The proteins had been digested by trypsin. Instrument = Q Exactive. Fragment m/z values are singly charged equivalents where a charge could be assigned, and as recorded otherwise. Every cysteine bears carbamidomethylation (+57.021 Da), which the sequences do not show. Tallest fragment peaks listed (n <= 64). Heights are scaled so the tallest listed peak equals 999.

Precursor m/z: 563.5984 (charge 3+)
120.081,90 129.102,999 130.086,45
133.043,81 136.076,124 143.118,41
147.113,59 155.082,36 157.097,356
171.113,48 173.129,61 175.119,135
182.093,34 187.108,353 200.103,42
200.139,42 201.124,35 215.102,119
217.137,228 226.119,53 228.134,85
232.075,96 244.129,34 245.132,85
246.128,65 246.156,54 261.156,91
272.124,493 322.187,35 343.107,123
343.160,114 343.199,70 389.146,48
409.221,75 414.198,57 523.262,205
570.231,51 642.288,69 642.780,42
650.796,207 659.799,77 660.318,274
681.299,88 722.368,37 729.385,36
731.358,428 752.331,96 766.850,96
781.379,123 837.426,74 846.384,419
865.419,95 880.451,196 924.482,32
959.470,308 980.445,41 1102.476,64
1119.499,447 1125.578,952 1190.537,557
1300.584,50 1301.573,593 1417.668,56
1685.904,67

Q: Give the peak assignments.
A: 175.119 [y1 +R], 322.187 [y2 +F], 409.221 [y3 +S], 523.262 [y4 +N], 660.318 [y5 +H], 731.358 [y6 +A], 846.384 [y7 +D], 959.470 [y8 +L], 1119.499 [y9 +C], 1190.537 [y10 +A], 659.799 [y11²⁺ +Q], 1417.668 [y12 +V], 766.850 [y13²⁺ +D], 157.097 [b2 +GV], 272.124 [b3 +D], 1102.476 [y9-NH3], 1300.584 [y11-H2O], 1301.573 [y11-NH3], 650.796 [y11-H2O²⁺], 129.102 [a2], 244.129 [a3], 187.108 [internal-VD-CO], 200.103 [internal-QA], 200.139 [internal-VQ-CO], 215.102 [internal-VD], 228.134 [internal-VQ], 232.075 [internal-AC], 343.160 [internal-DVQ], 389.146 [internal-CLD], 414.198 [internal-DVQA], 120.081 [imm. F], 133.043 [imm. C(cam)]

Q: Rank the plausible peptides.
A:
* GVDVQACLDAHNSFR (prob. 99%)

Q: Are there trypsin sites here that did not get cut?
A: None were missed.

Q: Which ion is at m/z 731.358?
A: That's y6 at m/z 731.358, in other words the last 6 residues (AHNSFR), charge 1+.

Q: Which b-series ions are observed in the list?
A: b2 and b3.

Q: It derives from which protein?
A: SCP domain-containing protein (NEMVEDRAFT_v1g243143, A7S659), residues 29 to 43; number of other genes with the same peptide: 1.